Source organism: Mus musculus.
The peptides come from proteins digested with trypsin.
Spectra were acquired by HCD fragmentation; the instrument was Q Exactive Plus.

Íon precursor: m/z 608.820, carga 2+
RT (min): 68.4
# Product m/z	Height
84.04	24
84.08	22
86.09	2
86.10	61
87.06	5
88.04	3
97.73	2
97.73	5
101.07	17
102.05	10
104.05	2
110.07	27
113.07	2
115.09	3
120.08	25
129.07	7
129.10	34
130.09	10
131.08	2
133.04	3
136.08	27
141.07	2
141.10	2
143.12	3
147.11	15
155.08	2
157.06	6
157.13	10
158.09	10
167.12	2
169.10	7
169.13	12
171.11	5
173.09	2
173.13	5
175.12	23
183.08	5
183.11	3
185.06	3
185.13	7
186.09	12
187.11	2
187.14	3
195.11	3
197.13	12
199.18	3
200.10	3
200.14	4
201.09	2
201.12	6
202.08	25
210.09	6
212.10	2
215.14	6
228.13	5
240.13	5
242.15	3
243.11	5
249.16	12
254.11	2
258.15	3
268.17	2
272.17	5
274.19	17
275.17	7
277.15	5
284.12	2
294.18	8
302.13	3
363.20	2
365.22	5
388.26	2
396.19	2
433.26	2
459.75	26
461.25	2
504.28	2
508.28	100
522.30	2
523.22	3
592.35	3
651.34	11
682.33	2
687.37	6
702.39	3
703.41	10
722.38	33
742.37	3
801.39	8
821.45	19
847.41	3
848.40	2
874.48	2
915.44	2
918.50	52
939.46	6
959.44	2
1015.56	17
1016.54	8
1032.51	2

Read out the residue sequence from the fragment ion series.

The precursor at m/z 608.820, charge 2+, has a neutral mass of 1215.625 Da.

y series read C-terminus first; origin at water plus a proton (19.018):
y1 175.12: +156.10 = R
y2 274.19: +99.07 = V
y4 504.28: +230.09 = a gap consistent with E + T, or M + V
y5 651.34: +147.06 = F
y6 722.38: +71.04 = A
y7 821.45: +99.07 = V
y8 918.50: +97.05 = P
y9 1015.56: +97.06 = P
Step from the final y ion to the whole peptide (MH+): 201.07 = a gap consistent with N + S

We read the b series from the N-terminus, starting from a proton (1.007):
b2 202.08: +201.07 = a gap consistent with N + S
b4 396.19: +194.11 = maybe P + P

The steps fix {201.07}PPVAF{230.09}VR, where a mass stands for residues that they leave open.

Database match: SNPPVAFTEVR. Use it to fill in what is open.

SN weighs 201.075, for the gap of 201.07.
TE weighs 230.090, for the gap of 230.09.
The peptide's calculated mass is 1215.625 Da.

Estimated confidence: 99%
Identified fragments: 84.04 -> imm E-H2O; 87.06 -> imm N; 102.05 -> imm E; 120.08 -> imm F; 158.09 -> y1-NH3; 175.12 -> y1; 185.06 -> b2-NH3; 202.08 -> b2; 268.17 -> int. PVA; 274.19 -> y2; 294.18 -> int. PPV; 365.22 -> int. PPVA; 396.19 -> b4; 459.75 -> y8²⁺; 504.28 -> y4; 508.28 -> y9²⁺; 651.34 -> y5; 722.38 -> y6; 821.45 -> y7; 918.50 -> y8; 1015.56 -> y9